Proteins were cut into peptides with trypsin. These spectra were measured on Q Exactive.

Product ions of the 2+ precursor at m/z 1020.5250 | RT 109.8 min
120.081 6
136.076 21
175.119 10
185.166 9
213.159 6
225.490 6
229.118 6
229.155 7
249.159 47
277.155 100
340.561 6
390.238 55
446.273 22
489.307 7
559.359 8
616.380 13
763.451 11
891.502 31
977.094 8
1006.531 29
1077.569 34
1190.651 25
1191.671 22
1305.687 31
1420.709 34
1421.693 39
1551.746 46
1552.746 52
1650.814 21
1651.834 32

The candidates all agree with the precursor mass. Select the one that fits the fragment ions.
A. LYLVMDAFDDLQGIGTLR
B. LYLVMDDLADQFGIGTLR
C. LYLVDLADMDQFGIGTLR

The answer is B. Count of matched b and y ions: 12 for A, 16 for B and 13 for C.

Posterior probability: 99%
What each peak is: immonium F 120.081, immonium Y 136.076, y1 175.119, internal LV-CO 185.166, internal LV 213.159, internal DL 229.118, a2 249.159, b2 277.155, b3 390.238, y4 446.273, b4 489.307, y5 559.359, y6 616.380, y7 763.451, y8 891.502, y9 1006.531, y10 1077.569, y11 1190.651, y12 1305.687, y13 1420.709, y14 1551.746, y14 isotope 1552.746, y15 1650.814